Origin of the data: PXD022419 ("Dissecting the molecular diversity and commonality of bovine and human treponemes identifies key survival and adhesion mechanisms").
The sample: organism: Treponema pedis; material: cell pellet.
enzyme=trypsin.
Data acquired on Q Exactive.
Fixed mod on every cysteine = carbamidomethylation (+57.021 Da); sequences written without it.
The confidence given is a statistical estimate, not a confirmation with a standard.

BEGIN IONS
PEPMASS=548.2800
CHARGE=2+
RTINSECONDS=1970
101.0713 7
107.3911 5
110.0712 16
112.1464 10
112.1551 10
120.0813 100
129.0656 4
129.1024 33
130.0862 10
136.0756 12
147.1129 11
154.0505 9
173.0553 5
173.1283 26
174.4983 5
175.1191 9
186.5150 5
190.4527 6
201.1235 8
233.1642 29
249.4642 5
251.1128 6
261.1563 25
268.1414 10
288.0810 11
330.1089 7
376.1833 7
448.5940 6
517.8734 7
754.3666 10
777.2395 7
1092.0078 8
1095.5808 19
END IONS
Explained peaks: 147.1129 is y1 +K | 376.1833 is y4 +DGG | 261.1563 is b2 +FI | 129.1024 is y1-H2O | 130.0862 is y1-NH3 | 233.1642 is a2 | 173.0553 is DG internal | 101.0713 is imm(Q) | 120.0813 is imm(F)
Rank 1: FIQAM(ox)LDGGK
Estimated confidence: probable
Calculated mass: 1094.5430 Da | Error: +2.2 ppm | Matched intensity: 51% | Bond coverage: 3 of 9 | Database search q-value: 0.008 | Precursor neutral mass: 1094.545 Da | Order not fixed by the main ion series: F1-I2, Q3-L6, D7-G9